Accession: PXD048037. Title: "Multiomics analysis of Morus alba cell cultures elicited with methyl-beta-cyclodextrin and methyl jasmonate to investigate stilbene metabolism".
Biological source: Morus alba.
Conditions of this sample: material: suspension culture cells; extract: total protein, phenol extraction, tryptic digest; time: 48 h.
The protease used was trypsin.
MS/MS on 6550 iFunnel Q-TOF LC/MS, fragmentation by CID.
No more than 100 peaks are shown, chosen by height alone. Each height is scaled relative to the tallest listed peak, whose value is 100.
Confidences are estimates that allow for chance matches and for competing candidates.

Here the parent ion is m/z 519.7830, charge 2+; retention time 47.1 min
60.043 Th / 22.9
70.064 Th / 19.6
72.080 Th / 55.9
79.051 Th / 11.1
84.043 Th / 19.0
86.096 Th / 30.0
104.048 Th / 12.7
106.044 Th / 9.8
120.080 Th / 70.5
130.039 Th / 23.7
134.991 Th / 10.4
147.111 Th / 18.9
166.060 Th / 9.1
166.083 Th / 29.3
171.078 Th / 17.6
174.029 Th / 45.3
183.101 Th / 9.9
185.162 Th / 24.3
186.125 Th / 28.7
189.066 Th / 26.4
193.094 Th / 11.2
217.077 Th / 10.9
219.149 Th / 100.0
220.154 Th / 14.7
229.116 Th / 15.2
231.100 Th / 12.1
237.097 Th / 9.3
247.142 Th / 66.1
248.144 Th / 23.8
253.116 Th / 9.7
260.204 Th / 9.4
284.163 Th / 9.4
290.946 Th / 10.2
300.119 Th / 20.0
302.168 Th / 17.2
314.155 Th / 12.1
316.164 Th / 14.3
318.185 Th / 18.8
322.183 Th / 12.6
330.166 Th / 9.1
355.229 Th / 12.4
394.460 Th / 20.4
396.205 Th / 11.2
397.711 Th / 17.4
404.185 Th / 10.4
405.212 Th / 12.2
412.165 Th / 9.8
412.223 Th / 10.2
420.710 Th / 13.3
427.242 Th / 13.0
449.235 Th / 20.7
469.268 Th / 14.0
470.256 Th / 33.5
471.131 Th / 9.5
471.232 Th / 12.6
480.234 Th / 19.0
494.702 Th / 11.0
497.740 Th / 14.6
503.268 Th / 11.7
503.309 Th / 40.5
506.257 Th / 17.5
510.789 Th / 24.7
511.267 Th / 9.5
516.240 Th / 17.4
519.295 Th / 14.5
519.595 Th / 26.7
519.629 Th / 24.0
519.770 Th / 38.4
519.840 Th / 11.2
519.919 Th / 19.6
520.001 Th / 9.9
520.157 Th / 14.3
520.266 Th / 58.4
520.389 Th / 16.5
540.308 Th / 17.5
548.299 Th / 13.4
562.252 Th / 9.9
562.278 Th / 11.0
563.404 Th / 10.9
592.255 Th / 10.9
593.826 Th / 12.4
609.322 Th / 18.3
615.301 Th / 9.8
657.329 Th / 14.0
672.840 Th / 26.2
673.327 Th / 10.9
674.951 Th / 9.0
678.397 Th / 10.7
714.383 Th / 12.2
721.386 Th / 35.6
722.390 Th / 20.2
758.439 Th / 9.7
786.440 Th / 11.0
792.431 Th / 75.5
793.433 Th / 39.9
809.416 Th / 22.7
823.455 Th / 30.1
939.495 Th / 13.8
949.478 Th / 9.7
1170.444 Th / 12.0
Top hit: VFASGKPVSF
Est. probability: 0.98
Mods: none | Monoisotopic mass: 1037.5546 Da | Mass error: -3.0 ppm | Intensity explained: 35% | Backbone bonds with an ion: 7 of 9 | Stretches of unproven order: G5-K6, P7-V8
Peak annotations: 70.064 Imm-P, 72.080 Imm-V, 120.080 Imm-F, 166.083 y1, 219.149 a2, 220.154 a2 isotope, 247.142 b2, 248.144 b2 isotope, 253.116 y2, 318.185 b3, 405.212 b4, 449.235 y4, 470.256 y9 2+, 510.789 p-H2O 2+, 511.267 p-NH3 2+, 721.386 y7, 722.390 y7 isotope, 786.440 b8, 792.431 y8, 793.433 y8 isotope, 939.495 y9